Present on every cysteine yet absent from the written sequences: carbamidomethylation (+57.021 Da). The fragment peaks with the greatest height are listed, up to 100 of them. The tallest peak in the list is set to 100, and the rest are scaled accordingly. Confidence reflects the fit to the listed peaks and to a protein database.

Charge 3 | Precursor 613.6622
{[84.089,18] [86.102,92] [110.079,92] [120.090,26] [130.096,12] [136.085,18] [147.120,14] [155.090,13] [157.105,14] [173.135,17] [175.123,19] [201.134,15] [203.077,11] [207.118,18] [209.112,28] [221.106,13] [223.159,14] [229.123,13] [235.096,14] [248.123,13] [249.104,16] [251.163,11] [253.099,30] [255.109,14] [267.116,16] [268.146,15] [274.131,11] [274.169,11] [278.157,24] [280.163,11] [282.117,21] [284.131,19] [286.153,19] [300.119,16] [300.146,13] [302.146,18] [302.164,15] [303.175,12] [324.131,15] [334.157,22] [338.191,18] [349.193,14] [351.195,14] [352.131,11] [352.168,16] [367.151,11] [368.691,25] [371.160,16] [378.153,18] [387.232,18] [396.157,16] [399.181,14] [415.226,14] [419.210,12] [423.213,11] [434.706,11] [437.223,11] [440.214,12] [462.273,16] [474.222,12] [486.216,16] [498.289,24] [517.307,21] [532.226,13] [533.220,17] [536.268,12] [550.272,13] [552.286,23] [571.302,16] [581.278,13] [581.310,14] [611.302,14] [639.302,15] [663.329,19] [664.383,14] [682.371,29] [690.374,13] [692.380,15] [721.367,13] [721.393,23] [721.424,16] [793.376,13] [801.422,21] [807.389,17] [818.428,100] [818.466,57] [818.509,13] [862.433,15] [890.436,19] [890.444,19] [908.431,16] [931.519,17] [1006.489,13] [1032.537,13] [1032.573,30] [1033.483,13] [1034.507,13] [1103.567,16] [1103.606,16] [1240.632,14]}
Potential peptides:
1. PSDVSLHATLPGFITQR: 0.99
Backbone bonds with an ion: 14 of 16 | Protein match: Aconitate hydratase B (acnB, P56418) | Position in protein: 442-458 | Protein's organism: Helicobacter pylori | Residues the ladder does not order: S2-D3, I14-T15
Fragment assignments:
- y1 +R, 175.123
- y2 +Q, 303.175
- y4 +IT, 517.307
- y5 +F, 664.383
- y6 +G, 721.393
- y7 +P, 818.466
- y8 +L, 931.519
- y9 +T, 1032.573
- y10 +A, 1103.606
- y11 +H, 1240.632
- y16^3+, 581.310
- b3 +PSD, 300.119
- b4 +V, 399.181
- b5 +S, 486.216
- b7^2+ +LH, 368.691
- b8 +A, 807.389
- b9 +T, 908.431
- y1-H2O, 157.105
- y2-NH3, 286.153
- y7-NH3, 801.422
- y16-H2O^2+, 862.433
- b3-H2O, 282.117
- b6-H2O, 581.278
- b9-H2O, 890.436
- internal-PGF, 302.146
- internal-LPGF, 415.226

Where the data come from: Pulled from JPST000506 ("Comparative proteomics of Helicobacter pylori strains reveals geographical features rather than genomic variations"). The proteins were cleaved with trypsin.